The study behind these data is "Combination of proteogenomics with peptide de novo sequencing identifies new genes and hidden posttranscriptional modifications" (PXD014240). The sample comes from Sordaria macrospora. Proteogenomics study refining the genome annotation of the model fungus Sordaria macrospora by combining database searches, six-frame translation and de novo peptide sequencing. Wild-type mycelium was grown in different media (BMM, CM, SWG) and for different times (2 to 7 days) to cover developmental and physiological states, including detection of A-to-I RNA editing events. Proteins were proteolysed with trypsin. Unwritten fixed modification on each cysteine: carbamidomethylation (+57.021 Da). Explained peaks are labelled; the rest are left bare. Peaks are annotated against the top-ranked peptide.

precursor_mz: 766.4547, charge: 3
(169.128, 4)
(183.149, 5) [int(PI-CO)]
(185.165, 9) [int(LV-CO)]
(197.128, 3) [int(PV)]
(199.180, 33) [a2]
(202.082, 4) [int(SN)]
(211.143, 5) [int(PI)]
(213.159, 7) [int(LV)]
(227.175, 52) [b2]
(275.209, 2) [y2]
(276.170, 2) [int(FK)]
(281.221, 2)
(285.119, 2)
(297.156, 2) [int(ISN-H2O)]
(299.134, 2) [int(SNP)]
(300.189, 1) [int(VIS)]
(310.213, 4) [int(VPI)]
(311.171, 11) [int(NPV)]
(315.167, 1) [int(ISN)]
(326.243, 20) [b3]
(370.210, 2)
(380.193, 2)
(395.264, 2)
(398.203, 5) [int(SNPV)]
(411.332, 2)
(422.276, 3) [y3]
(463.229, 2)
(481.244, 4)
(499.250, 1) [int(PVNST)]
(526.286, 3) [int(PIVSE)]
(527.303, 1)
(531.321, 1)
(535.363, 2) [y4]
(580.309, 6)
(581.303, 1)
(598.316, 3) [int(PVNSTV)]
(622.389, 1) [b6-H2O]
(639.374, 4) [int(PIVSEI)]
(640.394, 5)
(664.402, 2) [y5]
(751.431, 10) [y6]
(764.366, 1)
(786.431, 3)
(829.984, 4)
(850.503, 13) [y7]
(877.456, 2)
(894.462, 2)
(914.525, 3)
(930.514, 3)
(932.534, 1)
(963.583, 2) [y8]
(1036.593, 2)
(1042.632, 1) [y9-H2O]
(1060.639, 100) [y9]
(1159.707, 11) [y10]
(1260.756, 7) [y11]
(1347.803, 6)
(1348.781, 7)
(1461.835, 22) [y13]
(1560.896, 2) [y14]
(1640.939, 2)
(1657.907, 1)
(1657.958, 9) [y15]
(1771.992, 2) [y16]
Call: ILVISNPVNSTVPIVSEIFKK
Probability: 99%
Molecular formula: C107H181N25O30
Calculated mass: 2296.3406 Da
Precursor error: +0.7 ppm
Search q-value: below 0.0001
Protein's organism: Sordaria macrospora
Observed mass: 2296.342 Da
Termini: one end was not made by the enzyme